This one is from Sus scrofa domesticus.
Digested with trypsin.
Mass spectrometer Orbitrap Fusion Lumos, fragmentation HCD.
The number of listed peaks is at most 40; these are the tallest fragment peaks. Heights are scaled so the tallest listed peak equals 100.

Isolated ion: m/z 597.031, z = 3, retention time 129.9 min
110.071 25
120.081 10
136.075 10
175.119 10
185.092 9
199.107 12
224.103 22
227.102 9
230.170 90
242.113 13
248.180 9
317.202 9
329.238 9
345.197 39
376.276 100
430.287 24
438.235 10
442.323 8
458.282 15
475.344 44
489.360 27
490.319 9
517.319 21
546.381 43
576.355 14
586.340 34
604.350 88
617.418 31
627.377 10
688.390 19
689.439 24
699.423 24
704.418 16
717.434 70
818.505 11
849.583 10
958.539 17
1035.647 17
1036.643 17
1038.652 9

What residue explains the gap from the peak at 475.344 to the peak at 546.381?
Delta = 71.037; match: alanine (A) (residue mass 71.037).

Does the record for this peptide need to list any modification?
Yes, the peptide bears a TMT 6/10/11-plex tag on the N-terminus and a TMT 6/10/11-plex tag on K14.

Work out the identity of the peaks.
376.28 y1 | 475.34 y2 | 546.38 y3 | 617.42 y4 | 317.20 b1 | 430.29 b2 | 517.32 b3 | 604.35 b4 | 717.43 b5 | 958.54 b8 | 586.34 b4-H2O | 699.42 b5-H2O | 576.36 a4 | 689.44 a5 | 185.09 internal PS | 224.10 internal PSG-H2O | 242.11 internal PSG | 230.17 cleaved tag

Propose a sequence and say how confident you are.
{"[TMT6plex]-SLSSIPSGLTAAVK[TMT6plex]": "99%"}